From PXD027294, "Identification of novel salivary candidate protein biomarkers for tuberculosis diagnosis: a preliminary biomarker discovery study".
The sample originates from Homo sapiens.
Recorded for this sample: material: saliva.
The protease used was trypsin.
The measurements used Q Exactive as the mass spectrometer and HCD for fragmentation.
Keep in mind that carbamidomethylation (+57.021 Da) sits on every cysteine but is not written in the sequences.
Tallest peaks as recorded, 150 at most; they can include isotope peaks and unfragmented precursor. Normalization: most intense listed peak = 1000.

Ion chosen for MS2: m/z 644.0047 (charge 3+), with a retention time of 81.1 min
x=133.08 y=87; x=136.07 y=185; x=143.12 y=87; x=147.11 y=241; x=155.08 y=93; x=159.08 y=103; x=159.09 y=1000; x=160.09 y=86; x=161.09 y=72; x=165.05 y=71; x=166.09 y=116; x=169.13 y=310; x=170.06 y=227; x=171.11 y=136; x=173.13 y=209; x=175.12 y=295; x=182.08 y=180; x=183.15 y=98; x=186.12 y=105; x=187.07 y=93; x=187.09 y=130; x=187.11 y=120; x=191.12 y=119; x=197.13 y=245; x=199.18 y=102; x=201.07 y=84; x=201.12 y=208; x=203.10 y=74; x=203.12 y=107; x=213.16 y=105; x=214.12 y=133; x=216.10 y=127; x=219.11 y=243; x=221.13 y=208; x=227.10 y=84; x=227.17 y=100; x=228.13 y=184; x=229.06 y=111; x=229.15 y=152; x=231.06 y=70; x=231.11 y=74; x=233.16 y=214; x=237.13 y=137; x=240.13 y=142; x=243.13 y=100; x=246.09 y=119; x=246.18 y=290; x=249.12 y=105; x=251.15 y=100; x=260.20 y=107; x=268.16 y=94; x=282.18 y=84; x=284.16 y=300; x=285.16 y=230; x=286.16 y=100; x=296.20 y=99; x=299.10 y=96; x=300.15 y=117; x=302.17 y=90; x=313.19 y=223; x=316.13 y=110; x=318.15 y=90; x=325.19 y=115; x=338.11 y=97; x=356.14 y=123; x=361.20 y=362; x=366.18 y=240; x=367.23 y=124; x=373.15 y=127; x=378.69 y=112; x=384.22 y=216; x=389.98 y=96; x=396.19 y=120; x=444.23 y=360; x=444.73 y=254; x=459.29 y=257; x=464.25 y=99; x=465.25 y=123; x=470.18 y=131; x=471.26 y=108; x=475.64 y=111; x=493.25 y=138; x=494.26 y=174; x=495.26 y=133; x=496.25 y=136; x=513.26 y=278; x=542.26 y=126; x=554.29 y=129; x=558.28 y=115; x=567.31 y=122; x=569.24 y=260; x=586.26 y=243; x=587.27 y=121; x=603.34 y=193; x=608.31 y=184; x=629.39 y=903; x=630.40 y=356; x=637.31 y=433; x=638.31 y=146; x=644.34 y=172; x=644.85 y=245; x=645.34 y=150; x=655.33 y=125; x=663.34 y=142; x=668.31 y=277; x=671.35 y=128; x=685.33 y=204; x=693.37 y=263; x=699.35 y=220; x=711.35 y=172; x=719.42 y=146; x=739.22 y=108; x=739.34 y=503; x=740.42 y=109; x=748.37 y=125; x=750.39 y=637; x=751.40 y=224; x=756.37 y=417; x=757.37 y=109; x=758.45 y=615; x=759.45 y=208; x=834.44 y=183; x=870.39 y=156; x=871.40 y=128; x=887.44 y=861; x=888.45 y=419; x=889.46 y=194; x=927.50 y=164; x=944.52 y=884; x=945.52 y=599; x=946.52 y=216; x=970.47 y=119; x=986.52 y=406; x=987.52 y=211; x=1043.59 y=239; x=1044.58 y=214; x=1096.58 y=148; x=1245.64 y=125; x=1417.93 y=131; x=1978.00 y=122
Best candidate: MNSGPVVAMVWEGLNVVK
Probability correct: 99%
Modifications: none
Molecular formula: C86H140N22O24S2
Mass error: +3.6 ppm
Explained intensity: 40%
Bonds covered: 12 of 17
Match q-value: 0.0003
Measured neutral mass: 1928.992 Da
Order taken from the database: M1-N2, S3-V6, G13-L14
Identified fragments: y1 (147.11), imm(W) (159.09), imm(W) 13C (160.09), y3++ (173.13), b2-NH3 (229.06), y2-NH3 (229.15), b2 (246.09), y2 (246.18), int GLN (285.16), int GLN 13C (286.16), int PVV (296.20), int EGL (300.15), int NVV (313.19), int PVVA (367.23), int WEG (373.15), int GLNV (384.22), y4 (459.29), y8-NH3++ (464.25), b5-NH3 (470.18), b6-NH3 (569.24), b6 (586.26), b6 13C (587.27), y6 (629.39), y6 13C (630.40), b7-NH3 (668.31), b7 (685.33), b8-NH3 (739.34), y7-H2O (740.42), b8 (756.37), b8 13C (757.37), y7 (758.45), y7 13C (759.45), y16-NH3++ (834.44), b9-NH3 (870.39), b9-NH3 13C (871.40), y8-NH3 (927.50), y8 (944.52), y8 13C (945.52), y8 13C2 (946.52), y9 (1043.59), y11 (1245.64)